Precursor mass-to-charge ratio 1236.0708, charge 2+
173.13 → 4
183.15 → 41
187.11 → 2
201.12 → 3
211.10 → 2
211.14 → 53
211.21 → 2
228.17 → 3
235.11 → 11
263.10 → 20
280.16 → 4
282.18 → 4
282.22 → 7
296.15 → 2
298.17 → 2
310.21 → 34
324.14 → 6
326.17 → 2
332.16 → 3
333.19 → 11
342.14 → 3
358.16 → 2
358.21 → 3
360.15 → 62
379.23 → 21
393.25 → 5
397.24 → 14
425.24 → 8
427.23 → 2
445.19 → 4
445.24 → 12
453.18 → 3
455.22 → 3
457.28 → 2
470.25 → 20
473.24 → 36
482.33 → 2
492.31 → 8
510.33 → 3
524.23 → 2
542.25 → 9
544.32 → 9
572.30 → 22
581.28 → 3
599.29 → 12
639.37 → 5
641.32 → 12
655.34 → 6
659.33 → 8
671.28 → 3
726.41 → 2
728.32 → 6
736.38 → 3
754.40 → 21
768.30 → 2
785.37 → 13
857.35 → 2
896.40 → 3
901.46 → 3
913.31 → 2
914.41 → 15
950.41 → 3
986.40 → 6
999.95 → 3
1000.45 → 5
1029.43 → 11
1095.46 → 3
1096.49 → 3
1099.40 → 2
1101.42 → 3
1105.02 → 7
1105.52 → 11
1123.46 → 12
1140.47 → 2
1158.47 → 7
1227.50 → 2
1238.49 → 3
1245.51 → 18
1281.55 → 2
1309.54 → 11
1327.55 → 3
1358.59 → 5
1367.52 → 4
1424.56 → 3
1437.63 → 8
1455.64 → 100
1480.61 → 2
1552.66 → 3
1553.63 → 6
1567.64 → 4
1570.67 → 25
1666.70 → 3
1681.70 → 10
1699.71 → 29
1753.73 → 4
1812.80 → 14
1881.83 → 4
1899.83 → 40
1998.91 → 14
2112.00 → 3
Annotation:
333.19 → y2+
470.25 → y3+
599.29 → y4+
785.37 → y5+
914.41 → y6+
1029.43 → y7+
1158.47 → y8+
1245.51 → y9+
1358.59 → y10+
1455.64 → y11+
728.32 → y11++
1570.67 → y12+
1699.71 → y13+
1812.80 → y14+
1899.83 → y15+
950.41 → y15++
1998.91 → y16+
999.95 → y16++
1105.02 → y18++
263.10 → b2+
360.15 → b3+
473.24 → b4+
572.30 → b5+
659.33 → b6+
901.46 → b8+
581.28 → y4-H2O+
896.40 → y6-H2O+
1140.47 → y8-H2O+
1227.50 → y9-H2O+
671.28 → y10-NH3++
1437.63 → y11-H2O+
1552.66 → y12-H2O+
1553.63 → y12-NH3+
1681.70 → y13-H2O+
1881.83 → y15-H2O+
342.14 → b3-H2O+
455.22 → b4-H2O+
641.32 → b6-H2O+
235.11 → a2+
332.16 → a3+
445.24 → a4+
173.13 → SI-CO internal
183.15 → PI-CO internal
187.11 → VS internal
201.12 → SI internal
211.14 → PI internal
280.16 → PLS-H2O internal
296.15 → HW-CO internal
298.17 → PLS internal
310.21 → PIV internal
324.14 → HW internal
326.17 → DPL internal
358.16 → IED internal
358.21 → FPI internal
397.24 → PIVS internal
453.18 → WEH internal
457.28 → FPIV internal
510.33 → PIVSI internal
639.37 → PIVSIE internal
1000.45 → y16++ iso1
1105.52 → y18++ iso1
Ranking:
- DFPIVSIEDPLSEDEWEHWK [confident, 99%]
Chemical formula: C114H159N25O37
Precursor error: -2.4 ppm
Intensity explained: 80%
Bonds covered: 17 of 19
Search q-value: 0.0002
Order not shown by the fragments: D1-F2, W19-K20

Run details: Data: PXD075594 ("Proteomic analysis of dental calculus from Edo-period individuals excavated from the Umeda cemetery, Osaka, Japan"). The sample: organism: Homo sapiens; material: dental calculus (archaeological). Proteins were cut into peptides with trypsin. Precursors were fragmented using HCD; instrument: Q Exactive Plus.